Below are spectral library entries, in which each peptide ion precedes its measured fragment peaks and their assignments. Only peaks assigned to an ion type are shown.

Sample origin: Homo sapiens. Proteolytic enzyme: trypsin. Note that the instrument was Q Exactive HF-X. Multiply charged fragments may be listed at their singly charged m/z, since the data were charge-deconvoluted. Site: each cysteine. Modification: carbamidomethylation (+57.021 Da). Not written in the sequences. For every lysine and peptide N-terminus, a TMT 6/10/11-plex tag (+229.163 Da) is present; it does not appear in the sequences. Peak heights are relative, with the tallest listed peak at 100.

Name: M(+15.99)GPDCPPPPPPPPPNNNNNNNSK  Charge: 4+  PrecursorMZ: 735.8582
133.0431 | 10 Imm-C(cam)
167.1181 | 14 internal-PP-CO
195.1130 | 19 internal-PP
212.1031 | 3 internal-PN
229.0934 | 3 internal-NN
230.1705 | 30 whole tag
376.2760 | 16 y1
377.2061 | 8 b1
389.2186 | 7 internal-PPPP
434.2274 | 12 b2
463.3082 | 21 y2
486.2712 | 3 internal-PPPPP
503.2854 | 5 a3
531.2806 | 3 b3
577.3516 | 16 y3
582.3107 | 14 b4-CH4SO
583.3247 | 13 internal-PPPPPP
617.3054 | 4 internal-PPPPNN
646.3069 | 39 b4
674.3673 | 3 y4-NH3
691.3948 | 11 y4
742.3395 | 14 b5-CH4SO
778.3430 | 9 a5
788.4128 | 3 y5-NH3
805.4379 | 7 y5
806.3380 | 100 b5
903.3904 | 17 b6
919.4807 | 3 y6
1000.4435 | 9 b7
1097.4958 | 3 b8
1341.6353 | 3 y10-NH3
1358.6633 | 8 y10
1438.6892 | 19 y11-NH3
1455.7156 | 30 y11
1535.7441 | 14 y12-NH3
1552.7683 | 21 y12
1632.7946 | 7 y13-NH3
1649.8212 | 14 y13
1746.8756 | 3 y14
Confidence: secure